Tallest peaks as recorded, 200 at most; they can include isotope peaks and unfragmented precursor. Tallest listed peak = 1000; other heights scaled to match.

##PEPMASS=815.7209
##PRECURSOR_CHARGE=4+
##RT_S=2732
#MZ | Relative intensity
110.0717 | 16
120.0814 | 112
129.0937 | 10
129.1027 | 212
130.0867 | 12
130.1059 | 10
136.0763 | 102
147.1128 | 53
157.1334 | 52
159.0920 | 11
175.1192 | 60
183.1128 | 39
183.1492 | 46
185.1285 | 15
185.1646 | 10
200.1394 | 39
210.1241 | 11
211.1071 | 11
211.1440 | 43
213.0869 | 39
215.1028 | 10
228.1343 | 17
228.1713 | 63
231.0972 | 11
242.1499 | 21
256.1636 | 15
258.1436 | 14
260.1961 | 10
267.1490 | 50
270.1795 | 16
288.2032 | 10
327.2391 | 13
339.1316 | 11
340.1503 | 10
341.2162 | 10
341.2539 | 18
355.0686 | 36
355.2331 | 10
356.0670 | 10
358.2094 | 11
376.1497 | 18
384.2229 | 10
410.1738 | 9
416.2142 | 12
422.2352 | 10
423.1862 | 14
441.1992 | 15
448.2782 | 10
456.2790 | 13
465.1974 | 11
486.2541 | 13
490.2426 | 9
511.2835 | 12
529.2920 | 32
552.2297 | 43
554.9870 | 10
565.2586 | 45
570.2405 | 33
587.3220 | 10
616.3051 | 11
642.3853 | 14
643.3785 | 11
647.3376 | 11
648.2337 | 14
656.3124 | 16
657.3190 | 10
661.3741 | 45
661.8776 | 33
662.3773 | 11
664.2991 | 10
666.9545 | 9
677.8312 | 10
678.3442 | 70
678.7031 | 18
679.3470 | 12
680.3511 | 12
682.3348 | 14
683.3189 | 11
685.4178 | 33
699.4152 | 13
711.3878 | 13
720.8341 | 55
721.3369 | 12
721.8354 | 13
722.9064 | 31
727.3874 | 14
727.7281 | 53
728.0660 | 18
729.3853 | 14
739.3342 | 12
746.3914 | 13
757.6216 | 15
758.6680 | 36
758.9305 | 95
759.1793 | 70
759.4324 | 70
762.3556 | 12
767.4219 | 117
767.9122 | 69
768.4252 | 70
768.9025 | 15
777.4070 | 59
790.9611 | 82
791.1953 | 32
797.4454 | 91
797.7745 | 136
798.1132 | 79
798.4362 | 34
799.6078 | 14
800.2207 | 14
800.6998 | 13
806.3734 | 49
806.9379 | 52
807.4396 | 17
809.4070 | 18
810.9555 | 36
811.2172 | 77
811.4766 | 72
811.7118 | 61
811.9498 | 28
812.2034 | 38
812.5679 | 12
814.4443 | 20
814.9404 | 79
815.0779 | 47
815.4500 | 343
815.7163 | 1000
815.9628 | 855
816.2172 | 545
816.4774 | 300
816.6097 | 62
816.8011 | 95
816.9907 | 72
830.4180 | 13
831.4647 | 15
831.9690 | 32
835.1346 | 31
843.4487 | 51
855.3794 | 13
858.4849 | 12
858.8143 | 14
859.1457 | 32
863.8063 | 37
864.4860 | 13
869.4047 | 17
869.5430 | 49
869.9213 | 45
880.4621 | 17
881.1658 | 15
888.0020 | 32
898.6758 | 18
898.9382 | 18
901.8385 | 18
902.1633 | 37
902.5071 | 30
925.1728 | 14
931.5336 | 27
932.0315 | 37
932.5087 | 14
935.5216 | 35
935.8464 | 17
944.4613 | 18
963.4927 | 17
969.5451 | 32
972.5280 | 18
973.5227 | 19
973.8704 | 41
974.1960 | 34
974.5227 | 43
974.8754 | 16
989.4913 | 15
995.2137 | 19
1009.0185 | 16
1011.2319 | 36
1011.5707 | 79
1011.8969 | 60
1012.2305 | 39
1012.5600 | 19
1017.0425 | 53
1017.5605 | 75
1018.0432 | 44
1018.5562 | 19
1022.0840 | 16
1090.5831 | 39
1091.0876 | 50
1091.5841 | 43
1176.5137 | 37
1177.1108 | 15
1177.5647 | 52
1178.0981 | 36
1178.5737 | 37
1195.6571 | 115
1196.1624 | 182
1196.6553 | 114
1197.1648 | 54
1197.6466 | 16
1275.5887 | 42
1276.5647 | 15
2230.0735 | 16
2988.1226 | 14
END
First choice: VKIDTKAIPLFGNSLKPDSLRFQLETSLK as its M+1 isotope, fairly high, 90%
Matched intensity: 27%
Source protein: Aldo-keto reductase family 7 member A3 (AKR7A3, O95154)
Protein's organism: Homo sapiens
Explained peaks: {"120.0814": "immonium F", "129.1027": "y1-H2O", "130.0867": "y1-NH3", "130.1059": "y1-H2O iso1", "147.1128": "y1", "211.1440": "b2-NH3", "228.1713": "b2", "260.1961": "y2", "341.2539": "b3", "358.2094": "PLF internal", "416.2142": "DTKA internal", "448.2782": "y4", "456.2790": "b4", "616.3051": "PLFGNS internal", "642.3853": "b12++", "661.3741": "y11++", "661.8776": "y11++ iso1", "662.3773": "y11++ iso2", "685.4178": "b6", "699.4152": "b13++", "727.3874": "y19+++", "727.7281": "y19+++ iso1", "728.0660": "y19+++ iso2", "767.4219": "y13++", "790.9611": "b15-NH3++", "797.4454": "y21+++", "797.7745": "y21+++ iso1", "798.1132": "y21+++ iso2", "810.9555": "precursor-H2O++++", "811.2172": "precursor-NH3++++", "831.4647": "y14++", "831.9690": "y14++ iso1", "835.1346": "y22+++", "869.5430": "b8", "888.0020": "y15++", "931.5336": "y16++", "932.0315": "y16++ iso1", "969.5451": "b18++", "973.5227": "y26+++", "1011.2319": "y27+++", "1011.5707": "y27+++ iso1", "1011.8969": "y27+++ iso2", "1012.2305": "y27+++ iso3", "1017.0425": "y18++", "1090.5831": "y19++", "1091.0876": "y19++ iso1", "1091.5841": "y19++ iso2", "1195.6571": "y21++", "1196.1624": "y21++ iso1", "1196.6553": "y21++ iso2", "1197.1648": "y21++ iso3"}

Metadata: Derived from Homo sapiens. The proteins had been digested by trypsin. Fragmentation technique: HCD.